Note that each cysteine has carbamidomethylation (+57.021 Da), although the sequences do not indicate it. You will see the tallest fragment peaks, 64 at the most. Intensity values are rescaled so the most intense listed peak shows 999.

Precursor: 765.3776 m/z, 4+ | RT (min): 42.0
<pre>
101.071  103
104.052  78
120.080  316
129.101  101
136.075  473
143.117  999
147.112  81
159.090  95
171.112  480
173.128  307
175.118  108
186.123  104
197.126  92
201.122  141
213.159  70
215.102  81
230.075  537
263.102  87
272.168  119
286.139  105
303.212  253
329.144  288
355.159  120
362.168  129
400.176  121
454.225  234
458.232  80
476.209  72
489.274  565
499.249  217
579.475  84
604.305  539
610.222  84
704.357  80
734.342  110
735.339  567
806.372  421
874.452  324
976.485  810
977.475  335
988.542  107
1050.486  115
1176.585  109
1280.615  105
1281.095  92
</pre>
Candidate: AVDNVFDVVDSVHEDIQTVGLAMN[Deamidated]GEKR (fairly confident)
Mods: deamidation on N24; Formula: C130H208N36O47S; Precursor mass error: +3.3 ppm; Cleavages seen: 13 of 27; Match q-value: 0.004; Protein: Acyl protein synthase/acyl-CoA reductase RfbN (VC_0251, Q9KV99); Position in protein: 751-778; Protein's organism: Vibrio cholerae; Precursor neutral mass: 3057.481 Da; Stretches of unproven order: A1-V2, F6-V9, D10-Q17, T18-V19, G20-L21, G25-E26
Ion assignments:
101.071  imm(Q)
104.052  imm(M)
120.080  imm(F)
143.117  a2+
171.112  b2+
173.128  int(TV-CO)
175.118  y1+
201.122  int(TV)
215.102  int(VD)
230.075  int(DN)
263.102  int(FD)
286.139  b3+
303.212  y2+
329.144  int(VDN)
362.168  int(VFD)
400.176  b4+
476.209  int(DNVF)
489.274  y4+
499.249  b5+
604.305  y5+
735.339  y6+
806.372  y7+
976.485  y9+
1050.486  y19++
1176.585  y11+
1280.615  y23++

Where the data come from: The sample material stems from Vibrio cholerae O1 biovar El Tor str. N16961. Conditions of this sample: material: cell lysate immunoprecipitate; genotype: wild type with empty vector control; treatment: anti-FLAG pull-down; medium: LB; time: mid-log phase. Proteolysis was carried out with trypsin. Instrument and fragmentation method: Q Exactive Plus, HCD.